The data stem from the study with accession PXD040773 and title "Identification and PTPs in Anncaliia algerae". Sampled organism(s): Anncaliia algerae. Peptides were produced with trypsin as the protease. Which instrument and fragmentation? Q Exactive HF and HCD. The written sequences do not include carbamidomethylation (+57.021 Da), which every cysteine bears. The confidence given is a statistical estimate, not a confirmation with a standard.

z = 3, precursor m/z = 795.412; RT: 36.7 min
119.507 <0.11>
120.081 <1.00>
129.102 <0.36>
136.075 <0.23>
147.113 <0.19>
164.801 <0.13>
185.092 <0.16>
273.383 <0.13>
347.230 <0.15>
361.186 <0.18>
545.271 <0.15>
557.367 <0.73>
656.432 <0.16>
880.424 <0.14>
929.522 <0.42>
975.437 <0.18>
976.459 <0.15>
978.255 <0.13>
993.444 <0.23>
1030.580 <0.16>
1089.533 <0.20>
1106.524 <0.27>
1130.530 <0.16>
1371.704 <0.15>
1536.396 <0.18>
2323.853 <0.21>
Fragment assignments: y1+ 147.113; y3+ 347.230; y5+ 557.367; y6+ 656.432; y9+ 929.522; y10+ 1030.580; b8+ 993.444; b9+ 1106.524; y1-H2O+ 129.102; b3-H2O++ 185.092; b8-H2O+ 975.437; imm. F 120.081; imm. Y 136.075
Top candidate: KEENYDLTIFTTGSEVPLSLK - 0.90
Modified residues: none
Elemental formula: C107H170N24O37
Calculated monoisotopic mass: 2383.2159 Da
Intensity explained: 68%
Bonds covered: 8 of 20
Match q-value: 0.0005
Source protein: Transketolase-like pyrimidine-binding domain-containing protein (H312_01747, A0A059F1H9)
Protein positions: 539-559
Precursor neutral mass: 2383.214 Da